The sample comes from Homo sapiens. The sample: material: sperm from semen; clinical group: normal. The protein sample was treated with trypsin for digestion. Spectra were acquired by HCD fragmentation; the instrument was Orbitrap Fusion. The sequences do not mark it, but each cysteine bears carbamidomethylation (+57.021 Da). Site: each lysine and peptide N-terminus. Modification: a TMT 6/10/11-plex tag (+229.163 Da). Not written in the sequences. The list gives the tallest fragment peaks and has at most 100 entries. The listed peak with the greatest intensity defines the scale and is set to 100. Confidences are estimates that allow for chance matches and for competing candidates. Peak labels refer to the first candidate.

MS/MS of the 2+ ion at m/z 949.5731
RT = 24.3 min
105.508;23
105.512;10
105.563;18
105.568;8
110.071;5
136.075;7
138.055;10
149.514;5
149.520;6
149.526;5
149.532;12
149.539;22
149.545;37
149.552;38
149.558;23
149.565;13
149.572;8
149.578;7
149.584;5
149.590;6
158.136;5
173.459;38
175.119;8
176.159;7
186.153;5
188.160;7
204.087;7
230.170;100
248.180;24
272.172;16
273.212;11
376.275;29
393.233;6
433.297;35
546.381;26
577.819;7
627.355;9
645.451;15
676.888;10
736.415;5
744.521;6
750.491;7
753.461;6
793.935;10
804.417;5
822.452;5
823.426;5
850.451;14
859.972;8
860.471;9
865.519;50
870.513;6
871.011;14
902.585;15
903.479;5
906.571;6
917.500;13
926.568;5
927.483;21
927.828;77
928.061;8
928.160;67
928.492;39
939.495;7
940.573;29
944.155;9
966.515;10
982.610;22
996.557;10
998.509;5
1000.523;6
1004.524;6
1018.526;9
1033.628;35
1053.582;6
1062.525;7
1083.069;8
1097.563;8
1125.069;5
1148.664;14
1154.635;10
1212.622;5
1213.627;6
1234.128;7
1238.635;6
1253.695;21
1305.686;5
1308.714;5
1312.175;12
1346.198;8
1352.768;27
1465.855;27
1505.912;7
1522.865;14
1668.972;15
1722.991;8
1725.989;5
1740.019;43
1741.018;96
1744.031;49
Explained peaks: 376.275 y1+, 433.297 y2+, 546.381 y3+, 645.451 y4+, 744.521 y5+, 902.585 y7+, 1033.628 y8+, 1148.664 y9+, 1505.912 y10+, 753.461 y10++, 393.233 b1+, 750.491 b2+, 865.519 b3+, 996.557 b4+, 1053.582 b5+, 1154.635 b6+, 577.819 b6++, 1253.695 b7+, 627.355 b7++, 1352.768 b8+, 676.888 b8++, 1465.855 b9+, 1522.865 b10+, 940.573 prec-H2O++, 136.075 immonium Y, 230.170 cleaved tag
Call: YKDMGTVVLGK
Confidence: 0.99
Close rivals: none
Modified residues: only the fixed ones; Elemental formula: C78[13C]12H151N16[15N]3O22S; Precursor error: +0.1 ppm; Share of listed intensity explained: 33%; Cleavages seen: 10 of 10; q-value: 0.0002; Observed mass: 1897.132 Da